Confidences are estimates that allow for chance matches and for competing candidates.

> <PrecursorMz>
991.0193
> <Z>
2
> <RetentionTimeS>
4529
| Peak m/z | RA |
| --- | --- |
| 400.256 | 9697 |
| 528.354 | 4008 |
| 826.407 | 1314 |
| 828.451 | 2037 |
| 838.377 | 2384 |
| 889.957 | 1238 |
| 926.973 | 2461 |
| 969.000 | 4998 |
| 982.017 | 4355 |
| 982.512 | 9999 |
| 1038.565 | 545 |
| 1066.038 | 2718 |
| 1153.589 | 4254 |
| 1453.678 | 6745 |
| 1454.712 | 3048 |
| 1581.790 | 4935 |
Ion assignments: 400.26 -> y4; 528.35 -> y5; 826.41 -> b8; 828.45 -> y8; 982.02 -> p-H2O²⁺; 982.51 -> p-NH3²⁺; 1038.57 -> b10; 1153.59 -> b11; 1453.68 -> b14; 1581.79 -> b15
Candidate peptides: {"TPVREGADIVDANDKPVGK": "very likely"}
Monoisotopic mass: 1980.0276 Da
Bond coverage: 5 of 18
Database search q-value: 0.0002
Taxon: Pseudomonas putida
Neutral mass: 1980.024 Da

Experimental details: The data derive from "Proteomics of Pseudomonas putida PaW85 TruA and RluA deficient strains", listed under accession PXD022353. The sample was sourced from Pseudomonas putida KT2440. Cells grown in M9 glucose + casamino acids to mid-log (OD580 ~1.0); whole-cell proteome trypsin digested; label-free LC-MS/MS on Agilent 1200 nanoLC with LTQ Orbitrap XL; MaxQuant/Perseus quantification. Sample conditions: strain: PaW85 (KT2440 isogenic); material: whole cells; genotype: truA deletion; medium: M9 glucose + casamino acids; time: mid-log phase. Enzymatic digestion was performed using trypsin. For these measurements the instrument was LTQ Orbitrap XL.